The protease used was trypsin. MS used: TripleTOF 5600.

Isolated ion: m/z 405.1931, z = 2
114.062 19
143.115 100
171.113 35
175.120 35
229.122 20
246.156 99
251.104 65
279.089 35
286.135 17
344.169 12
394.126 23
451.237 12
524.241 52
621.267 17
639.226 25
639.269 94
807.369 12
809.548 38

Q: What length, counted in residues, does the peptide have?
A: 7 residues in total.

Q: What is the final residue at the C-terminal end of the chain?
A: Arginine, written R.

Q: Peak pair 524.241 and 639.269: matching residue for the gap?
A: It works out to 115.028, which fits aspartate (D) (residue mass 115.027).

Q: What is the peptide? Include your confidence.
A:
- GLDYDAR	0.98

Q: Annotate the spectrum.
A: b2 = 171.113, y1 = 175.120, y2 = 246.156, b3 = 286.135, int DYD = 394.126, y4 = 524.241, y5-H2O = 621.267, y5 = 639.269

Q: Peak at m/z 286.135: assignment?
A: m/z 286.135 is due to b3, that is, the first 3 residues (GLD), charge 1+.

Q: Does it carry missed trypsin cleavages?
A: No site was missed.